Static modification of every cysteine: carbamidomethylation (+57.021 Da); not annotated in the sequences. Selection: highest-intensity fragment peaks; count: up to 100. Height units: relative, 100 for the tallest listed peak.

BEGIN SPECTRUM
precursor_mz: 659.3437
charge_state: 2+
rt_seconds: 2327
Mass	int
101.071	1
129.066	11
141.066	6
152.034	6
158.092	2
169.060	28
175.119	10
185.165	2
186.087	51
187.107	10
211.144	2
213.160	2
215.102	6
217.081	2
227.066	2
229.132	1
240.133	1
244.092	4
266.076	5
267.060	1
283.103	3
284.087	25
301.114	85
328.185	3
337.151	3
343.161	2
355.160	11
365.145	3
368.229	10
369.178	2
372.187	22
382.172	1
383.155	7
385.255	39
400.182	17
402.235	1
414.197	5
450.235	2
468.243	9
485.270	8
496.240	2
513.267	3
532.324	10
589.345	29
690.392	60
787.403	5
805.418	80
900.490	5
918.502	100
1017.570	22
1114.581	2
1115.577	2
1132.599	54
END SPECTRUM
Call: GQDVLDTGFPIR (99%)
Calculated monoisotopic mass: 1316.6725 Da
Precursor mass error: +0.3 ppm
Intensity explained: 91%
Backbone bonds with an ion: 9 of 11
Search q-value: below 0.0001
Source protein: ATP synthase subunit beta (NEZAVI_LOCUS8503, A0A9P0MNF0)
Peak assignments: {"immonium Q": 101.071, "a2": 158.092, "b2-NH3": 169.060, "y1": 175.119, "int(VL-CO)": 185.165, "b2": 186.087, "int(DV-CO)": 187.107, "int(PI)": 211.144, "int(VL)": 213.160, "int(DV)": 215.102, "int(DT)": 217.081, "int(QD)": 244.092, "b3-H2O": 283.103, "b3-NH3": 284.087, "b3": 301.114, "int(DVL)": 328.185, "int(QDV)": 343.161, "y3-NH3": 368.229, "a4": 372.187, "b4-H2O": 382.172, "b4-NH3": 383.155, "y3": 385.255, "b4": 400.182, "a5": 485.270, "b5-NH3": 496.240, "b5": 513.267, "y4": 532.324, "y5": 589.345, "y6": 690.392, "y7-H2O": 787.403, "y7": 805.418, "y8-H2O": 900.490, "y8": 918.502, "y9": 1017.570, "y10-H2O": 1114.581, "y10-NH3": 1115.577, "y10": 1132.599}

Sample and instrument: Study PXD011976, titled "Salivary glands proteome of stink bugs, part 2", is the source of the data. Derived from Nezara viridula. Experimental condition: material: salivary glands; sex and stage: mature female; extract: soluble protein extract, trypsin digest. The peptides come from proteins digested with trypsin. Note that the instrument was Q Exactive Plus.